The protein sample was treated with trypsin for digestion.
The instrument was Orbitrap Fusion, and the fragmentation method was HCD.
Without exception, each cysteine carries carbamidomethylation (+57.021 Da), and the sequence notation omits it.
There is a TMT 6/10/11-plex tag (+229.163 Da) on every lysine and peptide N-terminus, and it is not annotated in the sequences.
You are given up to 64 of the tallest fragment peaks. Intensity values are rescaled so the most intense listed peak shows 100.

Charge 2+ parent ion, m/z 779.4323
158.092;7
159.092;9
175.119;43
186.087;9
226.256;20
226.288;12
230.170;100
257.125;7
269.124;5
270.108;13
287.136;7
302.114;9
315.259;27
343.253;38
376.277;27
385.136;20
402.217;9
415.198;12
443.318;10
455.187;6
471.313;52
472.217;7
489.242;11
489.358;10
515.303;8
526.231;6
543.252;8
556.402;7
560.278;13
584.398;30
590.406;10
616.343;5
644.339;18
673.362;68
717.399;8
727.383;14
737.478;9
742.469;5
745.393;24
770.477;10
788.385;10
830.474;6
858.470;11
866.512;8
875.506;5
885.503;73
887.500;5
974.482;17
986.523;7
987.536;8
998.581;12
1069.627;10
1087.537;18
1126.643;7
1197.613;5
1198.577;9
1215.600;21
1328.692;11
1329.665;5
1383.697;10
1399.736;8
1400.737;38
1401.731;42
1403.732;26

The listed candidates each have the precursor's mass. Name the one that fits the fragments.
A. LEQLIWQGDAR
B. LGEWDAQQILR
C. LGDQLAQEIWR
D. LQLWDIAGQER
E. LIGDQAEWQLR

D.

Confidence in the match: almost certain, 99%
Fragment ions:
175.12	y1
489.24	y4
560.28	y5
673.36	y6
788.39	y7
1087.54	y9
1215.60	y10
343.25	b1
471.31	b2
584.40	b3
770.48	b4
885.50	b5
998.58	b6
1069.63	b7
1126.64	b8
158.09	y1-NH3
287.14	y2-NH3
415.20	y3-NH3
472.22	y4-NH3
543.25	y5-NH3
1197.61	y10-H2O
1198.58	y10-NH3
315.26	a1
443.32	a2
556.40	a3
186.09	int. GQ
257.13	int. AGQ
302.11	int. WD
159.09	imm(W)
230.17	whole tag